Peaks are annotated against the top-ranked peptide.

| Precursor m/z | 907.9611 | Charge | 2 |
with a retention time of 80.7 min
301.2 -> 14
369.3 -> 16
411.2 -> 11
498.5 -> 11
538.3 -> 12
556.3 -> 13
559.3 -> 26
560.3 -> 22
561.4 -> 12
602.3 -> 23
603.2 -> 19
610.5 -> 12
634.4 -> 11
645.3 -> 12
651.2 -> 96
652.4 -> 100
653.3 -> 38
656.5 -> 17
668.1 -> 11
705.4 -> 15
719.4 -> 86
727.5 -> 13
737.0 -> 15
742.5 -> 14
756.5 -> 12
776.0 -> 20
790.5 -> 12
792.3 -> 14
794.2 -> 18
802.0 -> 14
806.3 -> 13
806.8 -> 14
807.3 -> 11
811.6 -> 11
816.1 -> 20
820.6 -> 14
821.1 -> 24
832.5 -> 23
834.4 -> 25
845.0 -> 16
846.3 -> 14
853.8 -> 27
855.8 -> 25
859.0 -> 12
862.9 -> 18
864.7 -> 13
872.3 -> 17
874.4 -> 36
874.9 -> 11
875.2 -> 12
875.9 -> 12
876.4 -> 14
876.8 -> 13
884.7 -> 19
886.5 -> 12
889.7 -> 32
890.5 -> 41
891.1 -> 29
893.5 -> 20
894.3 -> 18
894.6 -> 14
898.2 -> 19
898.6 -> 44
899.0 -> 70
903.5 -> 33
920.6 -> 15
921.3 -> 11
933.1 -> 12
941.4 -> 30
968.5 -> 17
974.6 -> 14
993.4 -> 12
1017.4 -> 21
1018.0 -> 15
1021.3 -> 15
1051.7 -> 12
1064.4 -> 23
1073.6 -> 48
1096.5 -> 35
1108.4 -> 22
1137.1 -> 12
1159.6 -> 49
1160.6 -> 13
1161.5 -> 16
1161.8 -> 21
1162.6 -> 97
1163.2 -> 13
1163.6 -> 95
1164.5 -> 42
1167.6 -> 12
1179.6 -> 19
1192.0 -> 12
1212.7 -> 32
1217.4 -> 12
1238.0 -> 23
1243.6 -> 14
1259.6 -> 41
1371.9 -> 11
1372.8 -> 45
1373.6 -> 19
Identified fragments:
719.4  y6
832.5  y7 +I
903.5  y8 +A
1073.6  y10 +GL
1259.6  y12 +GE
816.1  y17++
556.3  b7
1096.5  b13
886.5  y8-NH3
538.3  b7-H2O
1179.6  b14-H2O
899.0  parent-H2O++
Sequence: ALGGAGEGEGLAITNSELR (0.90)
Formula: C75H127N23O29
Intensity explained: 17%
Cleavages seen: 6 of 18
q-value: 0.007
Organism: Prymnesium parvum
Residues the ladder does not order: A1-L2, G3-E7, G8-E9, G10-L11, T14-R19

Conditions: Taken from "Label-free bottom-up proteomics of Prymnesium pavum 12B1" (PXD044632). Material from Prymnesium parvum was analysed. Sample conditions: strain: 12B1; material: lyophilized cell pellet; extract: tryptic peptides (urea/SDS lysate). Digestion protease: trypsin. Instrument: Orbitrap Fusion; fragmentation: CID. Low-resolution MS/MS; allow 0.5 m/z on fragment masses.